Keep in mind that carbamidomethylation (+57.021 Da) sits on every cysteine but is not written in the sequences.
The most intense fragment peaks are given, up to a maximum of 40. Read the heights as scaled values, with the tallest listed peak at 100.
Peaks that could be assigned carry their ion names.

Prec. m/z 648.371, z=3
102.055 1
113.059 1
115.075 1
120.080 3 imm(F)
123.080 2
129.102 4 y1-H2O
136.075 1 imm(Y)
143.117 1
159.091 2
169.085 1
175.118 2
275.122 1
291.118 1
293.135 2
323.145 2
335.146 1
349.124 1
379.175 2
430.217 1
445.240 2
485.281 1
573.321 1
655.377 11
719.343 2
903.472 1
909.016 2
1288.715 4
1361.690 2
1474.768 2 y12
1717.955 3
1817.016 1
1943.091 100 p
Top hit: VIQKANYTFYIVDKLK (weak); alternatively EFERLSSPLIVEIVRR (very weak)
Different peptides fit this precursor.
Observed mass: 1942.091 Da

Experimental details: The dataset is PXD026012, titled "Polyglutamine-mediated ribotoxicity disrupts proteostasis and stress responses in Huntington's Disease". Organisms in this study: Homo sapiens and Mus musculus. Experimental condition: method: HCD, Orbitrap MS/MS peak list (MaxQuant). The peptides result from digestion with trypsin. The peak lists were processed by MaxQuant, which moves fragments of known charge to their 1+ m/z.